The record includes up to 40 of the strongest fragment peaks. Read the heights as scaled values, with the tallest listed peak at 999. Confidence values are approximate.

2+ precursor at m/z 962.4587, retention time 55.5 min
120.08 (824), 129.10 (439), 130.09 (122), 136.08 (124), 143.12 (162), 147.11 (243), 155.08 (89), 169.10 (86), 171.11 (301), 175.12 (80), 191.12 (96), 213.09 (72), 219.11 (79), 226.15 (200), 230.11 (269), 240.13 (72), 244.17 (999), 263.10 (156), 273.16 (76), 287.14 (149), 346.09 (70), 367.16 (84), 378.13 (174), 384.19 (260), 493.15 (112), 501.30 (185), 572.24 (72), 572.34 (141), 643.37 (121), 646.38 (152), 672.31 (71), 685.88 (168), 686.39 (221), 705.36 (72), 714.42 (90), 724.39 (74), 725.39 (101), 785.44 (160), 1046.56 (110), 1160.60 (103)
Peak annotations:
244.17 y2
120.08 imm. F
129.10 y1-H2O
171.11 b2
147.11 y1
226.15 y2-H2O
501.30 y5
378.13 int. FDD
143.12 a2
785.44 y9
263.10 int. FD
287.14 int. AAGS
572.34 y6
130.09 y1-NH3
643.37 y7
493.15 int. FDDD
1046.56 y12
1160.60 y13
191.12 int. AF-CO
714.42 y8
219.11 int. AF
346.09 int. DDD
Match: VAFDDDTNGGFAAAAGSIPK
Conf.: 99%
Alternatives: nothing close
PTMs: none; Calculated mass: 1922.9010 Da; Matched intensity: 70%; Bonds covered: 10 of 19; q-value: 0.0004; Neutral mass: 1922.903 Da

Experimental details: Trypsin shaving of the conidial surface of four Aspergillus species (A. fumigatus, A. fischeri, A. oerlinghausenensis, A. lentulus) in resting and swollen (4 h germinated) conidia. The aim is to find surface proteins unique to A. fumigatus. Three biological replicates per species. Experimental condition: material: conidial surface peptides (trypsin shaving); medium: potato dextrose agar. Digestion: trypsin. Acquisition instrument: Q Exactive HF.